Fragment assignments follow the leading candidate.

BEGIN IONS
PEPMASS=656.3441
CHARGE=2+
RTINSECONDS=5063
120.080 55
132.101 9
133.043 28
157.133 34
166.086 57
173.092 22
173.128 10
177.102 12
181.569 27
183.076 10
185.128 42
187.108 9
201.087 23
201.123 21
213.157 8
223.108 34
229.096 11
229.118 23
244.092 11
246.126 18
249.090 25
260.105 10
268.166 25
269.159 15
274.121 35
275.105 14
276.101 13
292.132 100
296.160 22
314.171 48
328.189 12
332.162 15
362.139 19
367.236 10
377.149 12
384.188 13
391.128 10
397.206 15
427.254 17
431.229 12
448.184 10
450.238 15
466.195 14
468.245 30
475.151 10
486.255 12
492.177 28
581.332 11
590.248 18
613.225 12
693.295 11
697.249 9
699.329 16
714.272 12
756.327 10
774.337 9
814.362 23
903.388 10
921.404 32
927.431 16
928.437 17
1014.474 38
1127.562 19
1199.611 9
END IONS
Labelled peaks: 132.101 y(1), 269.159 y(2), 384.188 y(3), 699.329 y(6), 814.362 y(7), 927.431 y(8), 1014.474 y(9), 1127.562 y(10), 185.128 b(2), 367.236 b(4)-H2O, 157.133 a(2), 928.437 y(8) M+1
Interpretation: IALSIDSVEDHL
Est. probability: 99%
Lower-ranked matches: none in contention
PTMs: none
Monoisotopic mass: 1310.6718 Da
Intensity explained: 19%
Bond coverage: 8 of 11
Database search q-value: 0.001
Protein: Peroxiredoxin-6 (PRDX6, P30041)

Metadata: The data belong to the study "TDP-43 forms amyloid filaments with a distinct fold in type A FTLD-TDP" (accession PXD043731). Derived from Homo sapiens. The sample was digested using chymotrypsin. The fragmentation method was HCD, and the measurements were made on Orbitrap Eclipse.